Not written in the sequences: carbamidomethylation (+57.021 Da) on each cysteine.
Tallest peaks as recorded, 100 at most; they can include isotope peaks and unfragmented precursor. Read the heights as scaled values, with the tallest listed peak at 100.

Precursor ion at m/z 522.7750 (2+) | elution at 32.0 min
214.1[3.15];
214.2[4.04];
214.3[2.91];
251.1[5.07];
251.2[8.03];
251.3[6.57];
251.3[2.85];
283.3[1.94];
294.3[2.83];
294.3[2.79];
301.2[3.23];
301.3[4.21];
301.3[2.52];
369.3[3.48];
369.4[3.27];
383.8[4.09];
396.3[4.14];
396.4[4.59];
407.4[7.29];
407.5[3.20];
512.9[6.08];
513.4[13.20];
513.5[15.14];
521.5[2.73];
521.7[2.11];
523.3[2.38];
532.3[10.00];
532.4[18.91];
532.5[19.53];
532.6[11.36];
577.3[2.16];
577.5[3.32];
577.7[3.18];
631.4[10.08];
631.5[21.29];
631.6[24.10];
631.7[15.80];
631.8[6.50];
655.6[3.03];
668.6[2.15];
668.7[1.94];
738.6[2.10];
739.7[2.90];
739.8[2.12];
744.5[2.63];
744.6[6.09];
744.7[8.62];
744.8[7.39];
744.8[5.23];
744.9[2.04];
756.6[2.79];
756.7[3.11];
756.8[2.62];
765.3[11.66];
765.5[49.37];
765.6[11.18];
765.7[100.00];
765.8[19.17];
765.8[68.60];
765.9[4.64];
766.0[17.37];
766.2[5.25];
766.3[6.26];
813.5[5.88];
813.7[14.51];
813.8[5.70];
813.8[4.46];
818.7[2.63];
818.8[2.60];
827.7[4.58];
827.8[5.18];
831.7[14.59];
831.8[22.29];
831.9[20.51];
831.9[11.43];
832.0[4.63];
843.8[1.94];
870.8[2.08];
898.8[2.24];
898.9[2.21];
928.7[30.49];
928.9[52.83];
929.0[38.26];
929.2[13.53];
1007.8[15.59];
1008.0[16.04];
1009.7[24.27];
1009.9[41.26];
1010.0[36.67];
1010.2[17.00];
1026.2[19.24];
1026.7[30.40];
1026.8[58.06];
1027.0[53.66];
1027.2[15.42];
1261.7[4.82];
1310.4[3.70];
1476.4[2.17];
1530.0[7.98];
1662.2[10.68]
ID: VNSLVNENR
Conf.: 65%
Competing matches: none in contention
Peak labels: b2 at 214.2; b3-H2O at 283.3; b3 at 301.3; b4-H2O at 396.4; b5 at 513.5; y4 at 532.5; y5 at 631.6; b7-H2O at 738.6; b7-NH3 at 739.7; y6 at 744.7; b7 at 756.7; y7-H2O at 813.7; y7 at 831.8; b8 at 870.8; y8-NH3 at 928.7

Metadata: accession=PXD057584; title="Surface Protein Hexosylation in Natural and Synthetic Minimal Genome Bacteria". The study's record names Mycoplasmoides genitalium G37 and Mycoplasma mycoides subsp. capri str. GM12. Sample conditions: strain: JCVI-Syn3A; material: membrane-enriched cell fraction; genotype: synthetic minimal genome; medium: SP4 medium with 3 mg/mL maltose; time: stationary phase; extract: trypsin/Lys-C digest, C18 cleanup. Cleavage enzyme: trypsin. Mass spectrometer: LTQ Orbitrap Velos Pro. Low-resolution MS/MS; allow 0.5 m/z on fragment masses.